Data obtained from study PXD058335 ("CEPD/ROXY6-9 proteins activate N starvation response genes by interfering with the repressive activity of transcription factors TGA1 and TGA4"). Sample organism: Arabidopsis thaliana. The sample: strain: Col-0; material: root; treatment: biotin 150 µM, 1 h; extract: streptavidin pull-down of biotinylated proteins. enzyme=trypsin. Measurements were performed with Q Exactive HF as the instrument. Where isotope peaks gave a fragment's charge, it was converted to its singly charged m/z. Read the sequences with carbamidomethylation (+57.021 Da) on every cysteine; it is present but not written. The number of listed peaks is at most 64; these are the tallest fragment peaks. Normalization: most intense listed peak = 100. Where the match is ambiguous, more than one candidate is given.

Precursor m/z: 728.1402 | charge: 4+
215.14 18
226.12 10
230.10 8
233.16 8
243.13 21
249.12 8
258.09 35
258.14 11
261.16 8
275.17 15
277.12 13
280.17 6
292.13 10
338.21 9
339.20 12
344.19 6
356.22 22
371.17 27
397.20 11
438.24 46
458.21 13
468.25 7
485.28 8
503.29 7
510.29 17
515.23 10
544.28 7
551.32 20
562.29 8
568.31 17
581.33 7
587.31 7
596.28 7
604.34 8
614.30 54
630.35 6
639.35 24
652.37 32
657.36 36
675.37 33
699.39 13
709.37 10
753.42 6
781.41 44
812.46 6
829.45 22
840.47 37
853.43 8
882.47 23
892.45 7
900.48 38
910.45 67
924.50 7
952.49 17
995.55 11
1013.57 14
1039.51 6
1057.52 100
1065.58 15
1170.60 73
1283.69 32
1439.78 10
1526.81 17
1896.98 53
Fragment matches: 275.17 -> y2 | 438.24 -> y3 | 551.32 -> y4 | 652.37 -> y5 | 781.41 -> y6 | 910.45 -> y7 | 1057.52 -> y8 | 1170.60 -> y9 | 1283.69 -> y10 | 1439.78 -> y12 | 1526.81 -> y13 | 1896.98 -> y16 | 243.13 -> b2 | 356.22 -> b3 | 503.29 -> b4 | 604.34 -> b5 | 675.37 -> b6 | 829.45 -> b8 | 900.48 -> b9 | 1013.57 -> b10 | 258.14 -> y2-NH3 | 892.45 -> y7-H2O | 1039.51 -> y8-H2O | 338.21 -> b3-H2O | 485.28 -> b4-H2O | 657.36 -> b6-H2O | 882.47 -> b9-H2O | 995.55 -> b10-H2O | 215.14 -> a2 | 226.12 -> APG internal | 230.10 -> PC-CO internal | 233.16 -> LF-CO internal | 249.12 -> FT internal | 258.09 -> PC internal | 261.16 -> LF internal | 277.12 -> FE internal | 292.13 -> YQ internal | 339.20 -> PGAL internal | 371.17 -> LPC internal | 458.21 -> PCLS internal | 515.23 -> PCLSG internal | 596.28 -> PGALPC internal | 614.30 -> PCLSGV internal
Assignment: ELLFTAPGALPCLSGVILFEETLYQK (prob. 99%)
Modified residues: only the fixed ones | Precursor error: +0.7 ppm | Bonds covered: 19 of 25 | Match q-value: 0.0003 | Stretches of unproven order: E1-L2, P7-G8, P11-L13, G15-V16, Q25-K26